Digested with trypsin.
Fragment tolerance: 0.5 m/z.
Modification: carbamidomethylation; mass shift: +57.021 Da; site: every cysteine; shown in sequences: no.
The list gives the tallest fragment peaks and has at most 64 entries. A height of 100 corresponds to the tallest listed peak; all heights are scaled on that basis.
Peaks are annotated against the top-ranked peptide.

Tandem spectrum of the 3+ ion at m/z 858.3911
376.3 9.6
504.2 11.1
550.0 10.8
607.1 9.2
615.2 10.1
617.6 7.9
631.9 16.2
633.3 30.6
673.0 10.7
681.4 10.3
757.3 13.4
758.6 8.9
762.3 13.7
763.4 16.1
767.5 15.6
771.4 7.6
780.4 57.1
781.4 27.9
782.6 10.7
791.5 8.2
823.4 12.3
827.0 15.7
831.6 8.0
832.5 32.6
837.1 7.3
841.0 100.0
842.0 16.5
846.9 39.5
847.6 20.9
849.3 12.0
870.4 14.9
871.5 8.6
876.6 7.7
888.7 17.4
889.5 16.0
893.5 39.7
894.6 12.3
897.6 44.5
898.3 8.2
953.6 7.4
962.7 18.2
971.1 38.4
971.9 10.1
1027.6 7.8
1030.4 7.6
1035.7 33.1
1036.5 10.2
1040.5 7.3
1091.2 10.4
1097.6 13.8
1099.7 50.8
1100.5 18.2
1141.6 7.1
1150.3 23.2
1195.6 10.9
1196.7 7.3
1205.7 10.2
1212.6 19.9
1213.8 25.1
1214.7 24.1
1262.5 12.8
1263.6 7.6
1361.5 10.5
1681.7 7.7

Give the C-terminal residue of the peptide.
That is lysine (K).

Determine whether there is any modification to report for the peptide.
No, none to report.

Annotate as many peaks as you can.
ion	m/z
y3	376.3
y4	504.2
y10^2	607.1
a5 or y5-H2O	615.2
b10^2	631.9
y5	633.3
b11^2	681.4
b6	757.3
y6-NH3	763.4
b13^2	767.5
y6	780.4
y6 isotope	781.4
b14^2	841.0
b7	870.4
b7 isotope	871.5
b15-H2O^2	888.7
y7	893.5
y7 isotope	894.6
b15^2	897.6
b16^2	971.1
b17^2	1035.7
y8	1040.5
y9	1097.6
b18^2	1099.7
b19^2	1150.3
y10-NH3	1195.6
y10-NH3 isotope	1196.7
y10	1212.6
b10	1262.5
b10 isotope	1263.6
b11	1361.5

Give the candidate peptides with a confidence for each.
HFDENNINDYVDGFLFEQTQK (prob. 0.99)

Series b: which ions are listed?
b6, b7, b10, b11, b13, b14, b15, b16, b17, b18 and b19.

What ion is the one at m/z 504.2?
m/z 504.2 is due to y4, that is, the last 4 residues (QTQK), charge 1+.

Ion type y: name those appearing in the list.
y3, y4, y5, y6, y7, y8, y9 and y10.

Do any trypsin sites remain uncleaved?
Count: 0.